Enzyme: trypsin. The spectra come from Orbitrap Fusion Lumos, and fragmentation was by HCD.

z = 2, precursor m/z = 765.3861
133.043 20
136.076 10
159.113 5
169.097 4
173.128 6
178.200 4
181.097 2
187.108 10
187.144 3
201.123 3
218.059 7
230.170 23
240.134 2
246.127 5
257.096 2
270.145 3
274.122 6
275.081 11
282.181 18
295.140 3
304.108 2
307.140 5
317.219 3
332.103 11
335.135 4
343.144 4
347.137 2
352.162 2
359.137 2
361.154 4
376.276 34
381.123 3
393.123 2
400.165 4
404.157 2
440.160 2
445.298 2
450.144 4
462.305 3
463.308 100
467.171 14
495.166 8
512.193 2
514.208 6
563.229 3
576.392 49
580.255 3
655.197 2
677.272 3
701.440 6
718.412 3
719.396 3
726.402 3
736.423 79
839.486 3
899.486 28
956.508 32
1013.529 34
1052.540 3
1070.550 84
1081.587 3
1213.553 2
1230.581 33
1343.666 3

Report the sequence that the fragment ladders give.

The neutral mass is 1528.758 Da for the 2+ precursor at m/z 765.3861.

Reading the y ions from the C-terminus, with water plus a proton (19.018) as the start:
y1 376.276: +357.258 = K(+229.16)
y2 463.308: +87.032 = S
y3 576.392: +113.084 = L/I
y4 736.423: +160.031 = C(+57.02)
y5 899.486: +163.063 = Y
y6 956.508: +57.022 = G
y7 1013.529: +57.021 = G
y8 1070.550: +57.021 = G
y9 1230.581: +160.031 = C(+57.02)
y10 1343.666: +113.085 = L/I
The whole peptide (MH+) lies 186.10 above the last y ion, matching tentatively W, or S + V, order unknown

Putting the steps together: <186.10>LC(cam)GGGYC(cam)LSK(tmt). This is not a full sequence. Leu and Ile weigh the same, so both are written L.

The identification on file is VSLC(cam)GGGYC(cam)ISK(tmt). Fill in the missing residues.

- VS: calculated 186.100, observed 186.10
The peptide's calculated mass is 1528.758 Da.

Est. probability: 99%
Marked peaks:
133.043  Imm-C(cam)
136.076  Imm-Y
159.113  a2
169.097  b2-H2O
173.128  internal-SL-CO
187.108  b2
201.123  internal-SL
218.059  internal-C(cam)G
230.170  tag ion
246.127  internal-LC(cam)-CO
274.122  internal-LC(cam)
275.081  internal-C(cam)GG
282.181  b3-H2O
332.103  internal-C(cam)GGG
335.135  internal-GGGY
343.144  internal-SLC(cam)-H2O
361.154  internal-SLC(cam)
376.276  y1
381.123  internal-GYC(cam)
445.298  y2-H2O
463.308  y2
576.392  y3
718.412  y4-H2O
719.396  y4-NH3
736.423  y4
899.486  y5
956.508  y6
1013.529  y7
1052.540  y8-H2O
1070.550  y8
1213.553  y9-NH3
1230.581  y9
1343.666  y10